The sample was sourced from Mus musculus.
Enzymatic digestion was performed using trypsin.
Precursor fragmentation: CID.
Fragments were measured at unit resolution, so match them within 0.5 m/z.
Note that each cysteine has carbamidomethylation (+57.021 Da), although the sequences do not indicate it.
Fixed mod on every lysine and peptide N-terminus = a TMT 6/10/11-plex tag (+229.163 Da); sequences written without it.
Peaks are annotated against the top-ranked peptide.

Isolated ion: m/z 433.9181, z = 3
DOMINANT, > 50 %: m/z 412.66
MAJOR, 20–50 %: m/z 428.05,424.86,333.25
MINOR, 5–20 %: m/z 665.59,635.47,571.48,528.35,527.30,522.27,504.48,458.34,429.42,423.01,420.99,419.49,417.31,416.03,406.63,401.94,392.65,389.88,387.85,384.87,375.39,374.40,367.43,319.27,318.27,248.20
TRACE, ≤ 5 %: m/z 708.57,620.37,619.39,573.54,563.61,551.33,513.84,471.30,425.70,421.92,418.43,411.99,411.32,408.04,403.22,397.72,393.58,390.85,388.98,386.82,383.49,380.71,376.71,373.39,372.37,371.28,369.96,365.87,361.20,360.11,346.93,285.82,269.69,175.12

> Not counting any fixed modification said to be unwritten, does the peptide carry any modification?
Yes. Reportable: oxidation on M6.

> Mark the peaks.
* 175.12 = y1
* 375.39 = y3
* 522.27 = y4
* 635.47 = y5
* 318.27 = y5(2+)
* 528.35 = b3
* 665.59 = b4
* 333.25 = b4(2+)
* 389.88 = b5(2+)
* 428.05 = prec-18(3+)

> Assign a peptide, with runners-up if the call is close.
LQGHLM(ox)TVR
Match confidence: confident, 99%
Next best: none

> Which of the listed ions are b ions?
b3, b4 and b5.

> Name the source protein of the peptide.
Thrombomodulin (Thbd, P15306), residues 55 to 63 (shared; other genes: 1).

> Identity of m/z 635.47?
Peak m/z 635.47 -> y5: the last 5 residues (LMTVR), charge 1+.